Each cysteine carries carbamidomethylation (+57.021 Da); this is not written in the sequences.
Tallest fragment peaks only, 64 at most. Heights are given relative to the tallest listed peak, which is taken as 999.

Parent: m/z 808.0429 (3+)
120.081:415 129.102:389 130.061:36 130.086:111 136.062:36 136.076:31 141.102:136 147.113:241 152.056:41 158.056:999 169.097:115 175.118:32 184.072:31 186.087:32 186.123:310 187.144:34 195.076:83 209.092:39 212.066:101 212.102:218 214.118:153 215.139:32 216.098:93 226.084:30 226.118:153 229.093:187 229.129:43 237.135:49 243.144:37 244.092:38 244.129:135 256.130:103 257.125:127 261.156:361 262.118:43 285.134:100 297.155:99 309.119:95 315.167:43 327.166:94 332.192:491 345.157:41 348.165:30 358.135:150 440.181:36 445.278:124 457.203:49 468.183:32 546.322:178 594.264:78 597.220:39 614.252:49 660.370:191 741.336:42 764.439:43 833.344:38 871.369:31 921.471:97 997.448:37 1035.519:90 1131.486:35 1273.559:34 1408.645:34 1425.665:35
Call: [Carbamyl]-NVNNEVHFFENNNFNTIANK
Estimated confidence: 0.85
Could also be: none of these 0.15
Elemental formula: C105H152N32O35; Monoisotopic mass: 2421.1098 Da; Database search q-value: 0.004; Neutral mass: 2421.107 Da
Identified fragments: 120.08 immonium F | 129.10 y1-18 | 130.06 a1 | 130.09 y1-17 | 147.11 y1 | 158.06 b1 | 186.09 int(AN) | 186.12 int(VN-28) | 187.14 int(TI-28) | 214.12 int(VN) | 215.14 int(TI) | 216.10 int(NT) | 226.08 int(NE-18) | 229.09 int(NN) | 229.13 a2 | 237.14 int(VH) | 243.14 y2-18 | 244.09 int(NE) | 244.13 y2-17 | 257.13 b2 | 261.16 y2 | 262.12 int(NF) | 285.13 int(HF) | 315.17 y3-17 | 332.19 y3 | 358.14 int(NNE) | 445.28 y4 | 457.20 int(VNNE) | 468.18 b4-17 | 546.32 y5 | 597.22 b5-17 | 614.25 b5 | 660.37 y6 | 833.34 b7-17 | 921.47 y8 | 997.45 b8 | 1035.52 y9 | 1273.56 b10 | 1408.65 y12-17 | 1425.67 y12

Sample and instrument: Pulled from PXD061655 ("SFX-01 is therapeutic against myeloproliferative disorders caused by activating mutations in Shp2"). Taxon: Mus musculus. Sample details: material: CD11b+ myeloid bone marrow cells; genotype: Ptpn11 D61G heterozygous; time: 2 h; medium: serum-free medium; extract: TiO2-enriched phosphopeptides. The sample was digested using trypsin. Data acquired on Q Exactive.